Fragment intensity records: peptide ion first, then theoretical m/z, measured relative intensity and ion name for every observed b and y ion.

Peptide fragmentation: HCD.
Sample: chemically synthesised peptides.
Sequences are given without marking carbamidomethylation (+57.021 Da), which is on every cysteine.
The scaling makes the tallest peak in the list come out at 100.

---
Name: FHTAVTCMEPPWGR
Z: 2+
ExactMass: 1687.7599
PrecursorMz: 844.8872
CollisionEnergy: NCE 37
mz_array: [175.119,285.135,386.182,457.219,515.273,612.325,1032.439,1133.487,1232.555,1303.592,1404.640]
intensity_array: [31.2,100.0,18.5,4.9,4.8,80.7,5.9,28.8,6.8,19.0,26.0]
label: ["y1","b2","b3","b4","y4","y5","y8","y9","y10","y11","y12"]

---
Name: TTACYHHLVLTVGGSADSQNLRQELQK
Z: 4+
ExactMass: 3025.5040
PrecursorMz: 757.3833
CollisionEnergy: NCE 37
mz_array: [147.113,203.103,275.171,388.255,436.179,477.251,492.721,517.298,542.256,598.798,622.341,679.855,715.373,734.293,758.889,787.400,799.393,801.458,815.911,865.445,871.352,914.542,915.969,984.436,1028.585,1083.504,1113.534,1196.588,1358.702,1429.739,1630.814]
intensity_array: [49.3,44.1,22.2,20.5,34.2,10.3,63.8,9.9,50.0,16.3,41.1,14.8,11.1,15.7,7.2,33.5,14.1,20.6,100.0,17.5,48.1,11.5,18.1,32.0,23.2,25.8,7.5,14.6,14.1,10.1,11.7]
label: ["y1","b2","y2","y3","b7^2+","y12^3+","b8^2+","y4","b9^2+","b10^2+","y10^2+","y11^2+","y12^2+","b6","y13^2+","y14^2+","b15^2+","y6","y15^2+","y16^2+","b7","y7","y17^2+","b8","y8","b9","b21^2+","b10","y11","y12","y15"]

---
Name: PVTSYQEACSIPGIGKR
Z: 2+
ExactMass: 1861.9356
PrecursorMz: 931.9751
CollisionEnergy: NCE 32
mz_array: [175.119,197.128,298.176,303.214,360.235,385.208,530.341,548.271,627.394,676.330,740.478,783.391,805.373,827.510,833.914,876.410,987.540,1058.578,1123.472,1187.620,1236.557,1315.679,1478.742,1565.774,1666.822]
intensity_array: [13.2,21.5,16.6,2.7,20.4,5.0,3.8,3.1,100.0,9.4,4.3,4.3,13.3,13.9,22.3,4.9,21.9,36.0,3.3,31.1,3.2,30.0,11.2,4.0,3.3]
label: ["y1","b2","b3","y2","y3","b4","y5","b5","y6","b6","y7","y14^2+","b7","y8","y15^2+","b8","y9","y10","b10","y11","b11","y12","y13","y14","y15"]

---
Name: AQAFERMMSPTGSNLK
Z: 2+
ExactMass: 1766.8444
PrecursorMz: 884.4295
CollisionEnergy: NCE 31
mz_array: [147.113,200.103,260.197,271.140,374.240,461.272,518.293,547.251,611.308,619.341,654.297,697.813,703.352,716.394,749.363,754.835,784.882,803.426,811.377,834.393,934.466,965.433,1052.465,1065.507,1221.608,1250.566,1307.587,1394.619,1508.662,1568.756,1621.746]
intensity_array: [52.3,45.3,42.9,31.5,28.1,17.7,25.6,7.3,6.9,4.8,4.2,5.3,15.8,61.2,14.8,13.9,21.3,42.4,25.0,18.5,6.8,65.0,100.0,5.2,6.0,22.7,16.5,29.5,26.4,4.9,15.8]
label: ["y1","b2","y2","b3","y3","y4","y5","b5","y11^2+","y6","b12^2+","b13^2+","b6","y7","y13^2+","b14^2+","y14^2+","y8","b15^2+","b7","y9","b8","b9","y10","y11","b11","b12","b13","b14","y14","b15"]

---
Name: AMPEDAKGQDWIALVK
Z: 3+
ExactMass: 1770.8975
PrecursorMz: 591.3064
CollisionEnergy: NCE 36
mz_array: [147.113,203.085,246.181,359.265,430.302,543.386,579.338,614.856,672.370,729.466,736.891,785.417,844.493,1029.573]
intensity_array: [100.0,20.2,46.1,25.0,43.5,21.1,26.1,7.8,24.3,19.9,23.9,19.7,18.6,60.2]
label: ["y1","b2","y2","y3","y4","y5","y10^2+","y11^2+","y12^2+","y6","y13^2+","y14^2+","y7","y9"]

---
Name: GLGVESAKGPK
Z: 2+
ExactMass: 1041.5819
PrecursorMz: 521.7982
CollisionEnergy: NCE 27
mz_array: [147.113,171.113,228.134,244.166,301.187,327.203,358.701,408.235,429.282,436.745,456.245,493.287,500.319,543.277,587.351,614.314,716.394,742.409,799.431,815.462,872.484,896.484]
intensity_array: [0.8,22.1,27.8,2.8,14.7,13.3,3.3,13.9,3.7,100.0,4.8,13.2,6.8,1.7,33.0,2.1,98.7,2.4,2.7,13.1,84.2,0.6]
label: ["y1","b2","b3","y2","y3","b4","y7^2+","y8^2+","y4","y9^2+","b5","y10^2+","y5","b6","y6","b7","y7","b8","b9","y8","y9","b10"]

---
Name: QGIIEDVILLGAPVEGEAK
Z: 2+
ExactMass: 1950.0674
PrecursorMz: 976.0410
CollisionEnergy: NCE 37
mz_array: [147.113,186.087,218.150,299.171,347.193,404.214,412.255,533.257,541.298,542.306,632.325,656.325,729.378,755.393,800.415,857.436,868.477,970.520,1083.604,1196.688,1295.757,1410.784,1539.826]
intensity_array: [6.0,33.5,20.0,78.0,6.0,38.3,8.7,31.8,4.4,2.8,5.1,9.5,100.0,12.9,19.5,56.5,4.6,27.9,22.4,13.4,4.5,3.5,4.2]
label: ["y1","b2","y2","b3","y3","y4","b4","y5","b5","y11^2+","y6","b6","y7","b7","y8","y9","b8","y10","y11","y12","y13","y14","y15"]

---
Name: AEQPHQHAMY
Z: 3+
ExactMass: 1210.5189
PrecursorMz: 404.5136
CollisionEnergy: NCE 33
mz_array: [182.081,201.087,313.122,329.146,414.691,442.198,450.210,521.218,563.257,691.316,786.335,828.375,883.388]
intensity_array: [100.0,33.8,25.1,8.0,34.2,15.1,12.0,12.6,8.1,10.0,7.3,7.6,18.2]
label: ["y1","b2","y2","b3","b7^2+","y7^2+","b8^2+","y4","b5","b6","y6","b7","y7"]

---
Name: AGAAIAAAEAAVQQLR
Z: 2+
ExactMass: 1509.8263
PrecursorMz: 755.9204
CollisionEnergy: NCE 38
mz_array: [129.066,175.119,200.103,271.140,288.203,384.224,416.262,455.261,526.298,544.320,597.336,643.389,714.426,785.463,914.505,985.543,1056.580,1127.617,1240.701]
intensity_array: [12.8,45.2,74.1,99.5,11.3,19.3,9.3,12.0,10.2,16.2,4.1,19.5,29.9,36.9,36.4,60.3,71.2,100.0,14.3]
label: ["b2","y1","b3","b4","y2","b5","y3","b6","b7","y4","b8","y5","y6","y7","y8","y9","y10","y11","y12"]

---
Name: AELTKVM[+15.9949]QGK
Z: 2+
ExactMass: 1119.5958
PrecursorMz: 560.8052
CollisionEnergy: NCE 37
mz_array: [147.113,201.087,204.134,314.171,321.695,332.193,353.699,395.212,404.223,415.219,460.765,479.228,525.287,578.297,642.382,706.392,789.417,807.439,920.523,1049.566]
intensity_array: [10.0,100.0,18.1,16.6,3.6,14.9,11.2,3.4,17.6,30.2,18.6,25.9,7.9,36.3,33.3,27.2,7.7,44.1,19.2,1.4]
label: ["y1","b2","y2","b3","b6^2+","y3","y6^2+","b7^2+","y7^2+","b4","y8^2+","y4","y9^2+","y5","b6","y6","b7","y7","y8","y9"]